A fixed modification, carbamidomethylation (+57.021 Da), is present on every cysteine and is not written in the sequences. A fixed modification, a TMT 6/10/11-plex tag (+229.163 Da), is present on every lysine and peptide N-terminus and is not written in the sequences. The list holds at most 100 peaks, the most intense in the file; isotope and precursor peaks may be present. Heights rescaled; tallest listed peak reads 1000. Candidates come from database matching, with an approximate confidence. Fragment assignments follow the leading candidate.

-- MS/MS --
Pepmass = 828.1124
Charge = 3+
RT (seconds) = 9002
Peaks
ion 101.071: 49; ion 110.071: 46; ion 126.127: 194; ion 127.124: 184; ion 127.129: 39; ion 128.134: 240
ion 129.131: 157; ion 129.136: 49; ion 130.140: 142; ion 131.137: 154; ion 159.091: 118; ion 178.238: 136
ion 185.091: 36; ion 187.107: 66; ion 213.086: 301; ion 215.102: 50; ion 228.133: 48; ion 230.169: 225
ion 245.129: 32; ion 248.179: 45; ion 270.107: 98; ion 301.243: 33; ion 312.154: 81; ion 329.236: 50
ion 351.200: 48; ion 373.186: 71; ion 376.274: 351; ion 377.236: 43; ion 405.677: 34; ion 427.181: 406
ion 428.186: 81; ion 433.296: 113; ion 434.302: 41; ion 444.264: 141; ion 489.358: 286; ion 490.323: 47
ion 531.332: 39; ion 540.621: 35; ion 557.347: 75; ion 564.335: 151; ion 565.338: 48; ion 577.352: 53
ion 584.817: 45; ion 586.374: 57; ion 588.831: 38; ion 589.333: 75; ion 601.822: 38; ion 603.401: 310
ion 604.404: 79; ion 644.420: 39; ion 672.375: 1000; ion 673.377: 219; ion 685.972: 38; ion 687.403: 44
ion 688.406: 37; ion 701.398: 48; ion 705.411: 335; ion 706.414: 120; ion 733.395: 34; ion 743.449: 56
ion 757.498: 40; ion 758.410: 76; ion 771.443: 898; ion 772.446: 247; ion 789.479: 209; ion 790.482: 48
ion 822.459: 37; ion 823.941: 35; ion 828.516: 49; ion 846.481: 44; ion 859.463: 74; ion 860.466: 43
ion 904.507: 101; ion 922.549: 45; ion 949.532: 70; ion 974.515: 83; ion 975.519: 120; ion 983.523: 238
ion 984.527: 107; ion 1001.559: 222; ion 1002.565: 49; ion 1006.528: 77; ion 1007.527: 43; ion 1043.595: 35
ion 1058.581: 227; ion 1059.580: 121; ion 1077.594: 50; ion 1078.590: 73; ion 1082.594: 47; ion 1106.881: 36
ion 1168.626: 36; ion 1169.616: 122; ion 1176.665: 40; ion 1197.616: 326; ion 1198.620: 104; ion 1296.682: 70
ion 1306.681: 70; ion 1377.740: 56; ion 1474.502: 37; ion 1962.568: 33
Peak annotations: y1 376.27; y2 489.36; y3 603.40; y4 789.48; y5 904.51; y6 1001.56; y7 1058.58; b1 329.24; b2 444.26; b3 557.35; b4 672.38; b5 771.44; b7 983.52; b8 1082.59; b9 1197.62; b10 1296.68; y3-NH3 586.37; y8-H2O 1168.63; y8-NH3 1169.62; y8-H2O++ 584.82; a1 301.24; a5 743.45; int(PD-CO) 185.09; int(DV-CO) 187.11; int(PD) 213.09; int(DV) 215.10; int(VQ) 228.13; int(GPD) 270.11; int(DVP) 312.15; int(DVPD) 427.18; Imm-Q 101.07; Imm-W 159.09; cleaved tag 230.17; reporter 126.13; reporter 127.12; reporter 127.13; reporter 128.13; reporter 129.13; reporter 129.14; reporter 130.14; reporter 131.14; int(DVPD) iso1 428.19; y3 iso1 604.40; b4 iso1 673.38; b5 iso1 772.45; y4 iso1 790.48; b7 iso1 984.53; y6 iso1 1002.57; y7 iso1 1059.58; b9 iso1 1198.62
Candidates:
- VDIDVPDVDVQGPDWNLK, probability 99%
PTMs: only the fixed ones; Theoretical neutral mass: 2481.3157 Da; Explained intensity: 74%; From protein: AHNAK nucleoprotein (AHNAK, A0ABI8ARF9); Species: Felis catus; Precursor neutral mass: 2481.315 Da; Order taken from the database: P6-D7
Likely co-fragmented peptide: FLSQPFQVAEVFTGHMGK, charge 3, m/z 827.78; its peaks: y2 433.30; b2 490.32; y3 564.34; b3 577.35; y4 701.40; b4 705.41; y5 758.41; y6 859.46; b6 949.53; y7 1006.53; b7 1077.59; b8 1176.67

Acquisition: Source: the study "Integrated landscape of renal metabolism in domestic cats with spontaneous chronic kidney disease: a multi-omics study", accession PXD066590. Sample source (organism): Felis catus. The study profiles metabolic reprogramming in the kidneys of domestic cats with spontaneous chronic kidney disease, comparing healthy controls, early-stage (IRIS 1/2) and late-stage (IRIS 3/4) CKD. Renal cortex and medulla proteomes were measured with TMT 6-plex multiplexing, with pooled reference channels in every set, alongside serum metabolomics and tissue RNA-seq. Experimental condition: material: kidney cortex. Enzyme: trypsin. Note that the instrument was Orbitrap Fusion Lumos.